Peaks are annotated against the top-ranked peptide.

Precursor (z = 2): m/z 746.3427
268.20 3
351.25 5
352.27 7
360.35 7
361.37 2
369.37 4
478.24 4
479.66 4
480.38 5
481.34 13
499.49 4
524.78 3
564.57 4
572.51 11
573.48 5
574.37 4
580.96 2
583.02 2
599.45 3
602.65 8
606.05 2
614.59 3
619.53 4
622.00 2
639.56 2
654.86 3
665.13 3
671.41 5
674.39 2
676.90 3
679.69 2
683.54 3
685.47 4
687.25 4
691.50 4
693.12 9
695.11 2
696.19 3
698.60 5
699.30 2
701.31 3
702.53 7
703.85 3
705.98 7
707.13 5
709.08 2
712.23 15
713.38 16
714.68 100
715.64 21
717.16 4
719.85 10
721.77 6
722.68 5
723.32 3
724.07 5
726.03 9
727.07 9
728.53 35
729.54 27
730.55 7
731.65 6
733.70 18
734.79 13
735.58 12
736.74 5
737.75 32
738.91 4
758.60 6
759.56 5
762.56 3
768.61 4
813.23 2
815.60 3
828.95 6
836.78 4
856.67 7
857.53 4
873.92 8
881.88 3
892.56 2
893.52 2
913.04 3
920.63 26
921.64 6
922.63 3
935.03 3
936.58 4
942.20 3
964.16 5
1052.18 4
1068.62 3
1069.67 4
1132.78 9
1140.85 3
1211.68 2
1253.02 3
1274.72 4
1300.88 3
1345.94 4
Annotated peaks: 360.35 (y4), 572.51 (y6 +PD), 758.60 (y8 +SV), 873.92 (y9 +D), 619.53 (b5), 920.63 (b8 +DSV), 1132.78 (b10 +PD), 1274.72 (b12 +AA), 1345.94 (b13 +A), 856.67 (y9-NH3), 737.75 (precursor-H2O²⁺), 573.48 (y6 iso1), 857.53 (y9-NH3 iso1), 921.64 (b8 iso1)
Candidate peptides:
#1 RAEM(ox)DDSVPDAAAK: 90%
Elemental formula: C59H98N18O25S
Precursor mass error: +2.5 ppm
Explained intensity: 19%
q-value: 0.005
Measured neutral mass: 1490.671 Da

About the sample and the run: The sample was taken from Selaginella moellendorffii. Conditions of this sample: run type: fraction series; material: green tissue; extract: native protein extract, size exclusion chromatography; fraction: SEC fraction 23. Cleaved with trypsin. Acquisition was done on Orbitrap Fusion Lumos. MS2 resolution: low (0.5 m/z tolerance).